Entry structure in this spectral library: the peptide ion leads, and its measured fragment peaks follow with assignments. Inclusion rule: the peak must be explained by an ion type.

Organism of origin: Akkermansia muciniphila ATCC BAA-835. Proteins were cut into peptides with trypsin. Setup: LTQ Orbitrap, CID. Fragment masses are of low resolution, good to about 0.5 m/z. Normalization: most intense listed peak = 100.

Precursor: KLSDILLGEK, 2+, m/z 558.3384
<pre>
  [300.96,6] (a3)
  [549.19,77] (precursor-H2O(2+))
  [550.04,79] (precursor-NH3(2+))
  [655.33,7] (y6-NH3)
  [672.24,17] (y6)
  [787.28,15] (y7)
  [788.10,10] (y7 13C)
  [874.23,100] (y8)
  [875.42,50] (y8 13C)
  [969.42,44] (b9)
  [970.55,6] (b9 13C)
  [987.35,96] (y9)
  [988.35,52] (y9 13C)
</pre>
Conf.: firm, 99%

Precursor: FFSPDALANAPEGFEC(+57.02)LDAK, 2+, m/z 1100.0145
<pre>
  [606.18,2] (y5)
  [647.20,2] (b6-H2O)
  [735.24,8] (y6)
  [750.12,2] (a7)
  [760.29,7] (b7-H2O)
  [761.36,2] (b7-H2O 13C)
  [778.23,8] (b7)
  [779.18,2] (b7 13C)
  [831.21,6] (b8-H2O)
  [849.23,10] (b8)
  [882.44,2] (y7)
  [909.59,49] (y17(2+))
  [939.37,8] (y8)
  [946.27,6] (b9-NH3)
  [952.86,22] (y18(2+))
  [963.21,11] (b9)
  [964.12,3] (b9 13C)
  [1016.49,13] (b10-H2O)
  [1017.26,19] (b10-NH3)
  [1018.21,10] (b10-NH3 13C)
  [1034.39,29] (b10)
  [1035.33,11] (b10 13C)
  [1165.44,100] (y10)
  [1166.42,26] (y10 13C)
  [1236.49,29] (y11)
  [1237.48,9] (y11 13C)
  [1260.26,2] (b12)
  [1350.36,30] (y12)
  [1351.37,13] (y12 13C)
  [1421.40,36] (y13)
  [1422.48,19] (y13 13C)
  [1447.54,3] (b14-NH3)
  [1534.49,11] (y14)
  [1535.52,4] (y14 13C)
  [1593.38,3] (b15)
  [1605.48,7] (y15)
  [1606.46,4] (y15 13C)
</pre>
Conf.: firm, 99%